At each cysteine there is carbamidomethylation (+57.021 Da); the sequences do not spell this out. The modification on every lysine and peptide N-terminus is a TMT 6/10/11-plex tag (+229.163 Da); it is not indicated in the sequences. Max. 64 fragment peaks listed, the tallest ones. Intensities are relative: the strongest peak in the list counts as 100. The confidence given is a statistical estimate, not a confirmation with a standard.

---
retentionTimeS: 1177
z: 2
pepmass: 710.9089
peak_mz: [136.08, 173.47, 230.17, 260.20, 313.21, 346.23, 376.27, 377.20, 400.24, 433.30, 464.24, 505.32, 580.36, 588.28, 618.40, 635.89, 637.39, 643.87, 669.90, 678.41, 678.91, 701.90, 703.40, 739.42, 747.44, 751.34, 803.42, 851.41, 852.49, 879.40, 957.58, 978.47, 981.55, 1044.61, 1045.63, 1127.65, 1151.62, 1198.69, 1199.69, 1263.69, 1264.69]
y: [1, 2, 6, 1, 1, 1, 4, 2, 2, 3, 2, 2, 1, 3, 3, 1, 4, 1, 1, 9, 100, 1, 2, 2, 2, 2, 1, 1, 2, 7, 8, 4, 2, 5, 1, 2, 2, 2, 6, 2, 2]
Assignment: M[+15.9949]SPLEIEK, highly likely, 90%
Elemental formula: C57[13C]8H111N11[15N]2O19S | Calculated mass: 1419.8049 Da | Error: -1.2 ppm | Matched intensity: 69% | Bond coverage: 6 of 7 | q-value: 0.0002 | Source protein: mitochondrial processing peptidase (CTHT_0055060, G0SBW8) | Protein's organism: Chaetomium thermophilum | Residues the ladder does not order: P3-L4
Annotation: 376.27 is y1 | 505.32 is y2 | 618.40 is y3 | 747.44 is y4 | 957.58 is y6 | 1044.61 is y7 | 377.20 is b1 | 464.24 is b2 | 803.42 is b5 | 400.24 is b2-CH4SO | 739.42 is b5-CH4SO | 981.55 is b7-CH4SO | 678.91 is prec-CH4SO++ | 701.90 is prec-H2O++ | 230.17 is tag ion
Further peaks fit a co-eluting peptide: NEDYQVPTTSQGFGK (3+, m/z 710.37): 433.30 is y2 | 580.36 is y3 | 588.28 is b3 | 637.39 is y4 | 751.34 is b4 | 879.40 is b5 | 978.47 is b6 | 1151.62 is y9

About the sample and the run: The sample material stems from Thermochaetoides thermophila. Sample conditions: strain: CGMCC 3.17990; material: mycelium; medium: CCM medium; time: 3 days growth; temperature: 30, 50 and 55 °C mixed in one TMT set; fraction: 15. Proteolytic enzyme: trypsin. Measured on Q Exactive Plus (HCD).